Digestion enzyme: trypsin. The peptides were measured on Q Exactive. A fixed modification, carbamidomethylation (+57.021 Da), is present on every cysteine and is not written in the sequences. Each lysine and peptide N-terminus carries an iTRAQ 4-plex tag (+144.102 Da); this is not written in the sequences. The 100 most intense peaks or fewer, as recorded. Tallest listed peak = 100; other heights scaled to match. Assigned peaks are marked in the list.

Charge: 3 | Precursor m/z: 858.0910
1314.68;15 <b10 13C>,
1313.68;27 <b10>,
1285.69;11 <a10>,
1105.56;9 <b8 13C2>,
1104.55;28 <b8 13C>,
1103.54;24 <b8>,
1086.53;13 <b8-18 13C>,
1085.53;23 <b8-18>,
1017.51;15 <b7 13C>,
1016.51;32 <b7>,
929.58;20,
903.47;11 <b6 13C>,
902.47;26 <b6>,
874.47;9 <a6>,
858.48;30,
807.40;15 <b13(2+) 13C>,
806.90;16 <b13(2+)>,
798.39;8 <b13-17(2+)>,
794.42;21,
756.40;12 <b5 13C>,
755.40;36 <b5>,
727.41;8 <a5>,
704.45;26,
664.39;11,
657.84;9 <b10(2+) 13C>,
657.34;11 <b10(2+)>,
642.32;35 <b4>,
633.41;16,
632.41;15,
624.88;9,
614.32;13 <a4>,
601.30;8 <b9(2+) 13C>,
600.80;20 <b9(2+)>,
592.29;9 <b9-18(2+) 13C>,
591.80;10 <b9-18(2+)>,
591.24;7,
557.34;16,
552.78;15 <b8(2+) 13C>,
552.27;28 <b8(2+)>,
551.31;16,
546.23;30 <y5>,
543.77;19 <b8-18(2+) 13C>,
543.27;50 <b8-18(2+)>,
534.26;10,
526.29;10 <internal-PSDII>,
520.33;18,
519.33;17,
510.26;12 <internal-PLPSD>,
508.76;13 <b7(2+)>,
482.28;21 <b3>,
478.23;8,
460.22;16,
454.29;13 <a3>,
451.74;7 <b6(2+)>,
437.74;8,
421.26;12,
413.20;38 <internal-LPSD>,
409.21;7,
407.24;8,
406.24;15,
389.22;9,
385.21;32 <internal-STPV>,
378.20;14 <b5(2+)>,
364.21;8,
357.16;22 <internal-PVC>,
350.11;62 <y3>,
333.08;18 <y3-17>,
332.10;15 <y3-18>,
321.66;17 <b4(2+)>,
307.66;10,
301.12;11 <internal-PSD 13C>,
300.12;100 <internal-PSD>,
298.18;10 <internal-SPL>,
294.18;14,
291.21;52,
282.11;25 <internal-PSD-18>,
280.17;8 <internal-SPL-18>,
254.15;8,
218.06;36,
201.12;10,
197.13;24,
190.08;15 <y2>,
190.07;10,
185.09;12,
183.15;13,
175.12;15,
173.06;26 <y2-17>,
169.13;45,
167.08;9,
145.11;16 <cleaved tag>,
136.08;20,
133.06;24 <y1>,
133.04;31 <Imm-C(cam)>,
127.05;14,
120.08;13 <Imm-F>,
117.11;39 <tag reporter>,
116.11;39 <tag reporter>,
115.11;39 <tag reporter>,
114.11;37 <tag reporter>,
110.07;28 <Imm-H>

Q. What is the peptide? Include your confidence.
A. LSHCLFNSPLPSDIISTPVCGN (almost certain)

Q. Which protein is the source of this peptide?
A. Disintegrin and metalloproteinase domain-containing protein 28 (Adam28, Q9JLN6), residues 394 to 415.

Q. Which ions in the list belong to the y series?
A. y1, y2, y3 and y5.

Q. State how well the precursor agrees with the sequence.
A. A theoretical m/z of 858.0934 puts the error at -2.8 ppm.

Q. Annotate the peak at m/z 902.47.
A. The signal at m/z 902.47 corresponds to b6, namely the first 6 residues (LSHCLF), charge 1+.